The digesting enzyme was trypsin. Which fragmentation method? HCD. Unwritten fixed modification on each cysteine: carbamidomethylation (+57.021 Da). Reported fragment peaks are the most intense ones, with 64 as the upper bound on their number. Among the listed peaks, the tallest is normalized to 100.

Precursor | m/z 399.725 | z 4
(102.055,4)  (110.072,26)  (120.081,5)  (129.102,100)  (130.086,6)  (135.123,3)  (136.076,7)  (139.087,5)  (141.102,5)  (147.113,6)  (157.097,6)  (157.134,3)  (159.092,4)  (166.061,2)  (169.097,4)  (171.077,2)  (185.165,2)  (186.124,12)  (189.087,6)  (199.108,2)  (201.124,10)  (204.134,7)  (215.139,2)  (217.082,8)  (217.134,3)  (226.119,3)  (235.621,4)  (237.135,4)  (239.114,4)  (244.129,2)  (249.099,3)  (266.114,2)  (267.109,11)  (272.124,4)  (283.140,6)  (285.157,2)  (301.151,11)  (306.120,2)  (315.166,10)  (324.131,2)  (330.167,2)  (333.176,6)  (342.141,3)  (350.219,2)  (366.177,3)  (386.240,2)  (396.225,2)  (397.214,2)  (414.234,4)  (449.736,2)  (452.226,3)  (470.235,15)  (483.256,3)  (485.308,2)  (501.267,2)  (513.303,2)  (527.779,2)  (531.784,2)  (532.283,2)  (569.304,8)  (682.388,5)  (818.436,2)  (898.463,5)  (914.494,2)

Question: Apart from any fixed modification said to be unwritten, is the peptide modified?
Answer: Modifications to report: none.

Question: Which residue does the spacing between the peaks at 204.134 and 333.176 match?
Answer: Here the gap is 129.042, a match for glutamate (E) with its residue mass of 129.043.

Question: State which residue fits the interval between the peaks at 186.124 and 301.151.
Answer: The step is 115.027; aspartate (D) has residue mass 115.027 and matches it.

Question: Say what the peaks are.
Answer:
mz,ion
147.113,y1
204.134,y2
333.176,y3
470.235,y4
235.621,y4 2+
569.304,y5
285.157,y5 2+
682.388,y6
898.463,y8
449.736,y8 2+
527.779,y10 2+
186.124,b2
301.151,b3
414.234,b4
914.494,b9
129.102,y1-H2O
130.086,y1-NH3
315.166,y3-H2O
452.226,y4-H2O
169.097,b2-NH3
283.140,b3-H2O
396.225,b4-H2O
199.108,b4-NH3 2+
386.240,a4
226.119,int. GVS-H2O
244.129,int. GVS
306.120,int. HEG-H2O
324.131,int. HEG
330.167,int. SEI
350.219,int. IVH
366.177,int. VHE
485.308,int. KDIK
102.055,imm(E)
110.072,imm(H)

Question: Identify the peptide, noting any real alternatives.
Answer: {"GKDIKGVSEIVHEGK": "high"}

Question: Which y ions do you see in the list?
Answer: y1, y2, y3, y4, y5, y6, y8 and y10.

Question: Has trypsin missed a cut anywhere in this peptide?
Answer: The chain stayed uncut after K2 and K5, which makes 2.

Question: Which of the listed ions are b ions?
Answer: b2, b3, b4 and b9.